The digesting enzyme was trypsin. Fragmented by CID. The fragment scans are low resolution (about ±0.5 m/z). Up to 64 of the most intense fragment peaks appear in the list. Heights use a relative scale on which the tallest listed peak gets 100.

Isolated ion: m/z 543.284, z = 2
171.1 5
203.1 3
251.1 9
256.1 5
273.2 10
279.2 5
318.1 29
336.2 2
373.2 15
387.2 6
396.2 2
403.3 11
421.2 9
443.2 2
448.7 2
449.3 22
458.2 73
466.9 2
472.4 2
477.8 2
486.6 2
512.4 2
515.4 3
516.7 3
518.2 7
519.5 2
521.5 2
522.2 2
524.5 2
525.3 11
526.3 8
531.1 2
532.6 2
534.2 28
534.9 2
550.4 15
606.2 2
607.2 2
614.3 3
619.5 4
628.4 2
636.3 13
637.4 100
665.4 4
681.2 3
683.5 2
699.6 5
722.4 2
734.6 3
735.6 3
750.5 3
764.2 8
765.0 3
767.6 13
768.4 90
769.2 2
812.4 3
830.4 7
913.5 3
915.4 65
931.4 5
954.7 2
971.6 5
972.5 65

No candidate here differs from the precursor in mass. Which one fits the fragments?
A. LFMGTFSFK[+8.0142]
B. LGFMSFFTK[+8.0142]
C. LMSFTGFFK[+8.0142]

B: LGFMSFFTK[+8.0142]. Ion types: b and y; matched: 6 for A, 15 for B and 7 for C.

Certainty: almost certain, 99%
Peak labels: {"256.1": "y2", "403.3": "y3", "550.4": "y4", "637.4": "y5", "768.4": "y6", "915.4": "y7", "458.2": "y7^2", "972.5": "y8", "171.1": "b2", "318.1": "b3", "449.3": "b4", "830.4": "b7", "931.4": "b8", "518.2": "b5-H2O", "665.4": "b6-H2O", "812.4": "b7-H2O", "913.5": "b8-H2O", "421.2": "a4", "534.2": "p-H2O^2"}